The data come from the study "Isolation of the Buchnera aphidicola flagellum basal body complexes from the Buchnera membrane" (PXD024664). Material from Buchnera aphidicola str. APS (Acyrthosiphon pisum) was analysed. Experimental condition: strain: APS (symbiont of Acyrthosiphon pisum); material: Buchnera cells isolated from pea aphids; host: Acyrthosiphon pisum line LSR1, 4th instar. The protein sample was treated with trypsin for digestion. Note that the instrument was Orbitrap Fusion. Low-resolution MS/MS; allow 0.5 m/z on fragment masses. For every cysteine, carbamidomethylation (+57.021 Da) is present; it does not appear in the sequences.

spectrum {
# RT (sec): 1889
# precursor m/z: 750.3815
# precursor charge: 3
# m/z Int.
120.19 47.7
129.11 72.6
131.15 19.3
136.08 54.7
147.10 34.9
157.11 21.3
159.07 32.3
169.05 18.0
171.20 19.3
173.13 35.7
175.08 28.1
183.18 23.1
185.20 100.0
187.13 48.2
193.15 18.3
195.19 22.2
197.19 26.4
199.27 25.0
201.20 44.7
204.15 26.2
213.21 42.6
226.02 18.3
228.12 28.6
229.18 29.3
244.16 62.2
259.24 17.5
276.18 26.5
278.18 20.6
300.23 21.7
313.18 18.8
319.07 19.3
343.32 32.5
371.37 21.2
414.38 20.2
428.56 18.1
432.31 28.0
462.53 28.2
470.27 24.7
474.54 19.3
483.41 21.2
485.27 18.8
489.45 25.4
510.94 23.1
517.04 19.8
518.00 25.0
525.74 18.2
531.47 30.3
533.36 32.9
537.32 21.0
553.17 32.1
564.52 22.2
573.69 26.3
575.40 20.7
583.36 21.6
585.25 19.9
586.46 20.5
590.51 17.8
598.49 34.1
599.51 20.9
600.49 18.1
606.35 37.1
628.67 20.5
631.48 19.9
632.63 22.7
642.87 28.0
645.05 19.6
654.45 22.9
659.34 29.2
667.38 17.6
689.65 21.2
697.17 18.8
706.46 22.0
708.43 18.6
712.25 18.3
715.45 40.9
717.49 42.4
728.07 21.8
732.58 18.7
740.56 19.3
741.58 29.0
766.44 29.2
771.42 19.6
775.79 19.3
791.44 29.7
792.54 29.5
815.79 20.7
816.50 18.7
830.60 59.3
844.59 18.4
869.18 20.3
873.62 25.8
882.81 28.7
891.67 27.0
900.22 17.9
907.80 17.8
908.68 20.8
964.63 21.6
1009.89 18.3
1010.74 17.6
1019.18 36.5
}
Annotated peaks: 185.20 = a(2), 129.11 = y(1)-18, 244.16 = y(2), 136.08 = Y immonium, 213.21 = b(2), 717.49 = y(6), 1019.18 = y(17)^2, 147.10 = y(1), 598.49 = b(10)^2, 343.32 = y(3), 195.19 = b(2)-18, 816.50 = b(14)^2
Candidates: {"VITQLM[Oxidation]HELNYSSVM[Oxidation]QVPK": 0.95}
Modified residues: oxidation on M6 and oxidation on M15
Precursor mass error: -0.2 ppm
Matched intensity: 21%
Cleavages seen: 7 of 18
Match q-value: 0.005
Protein match: Large ribosomal subunit protein uL5 (rplE, P57579)
Location: 12-30
Order not shown by the fragments: V1-I2, T3-N10, Y11-S13, M15-Q16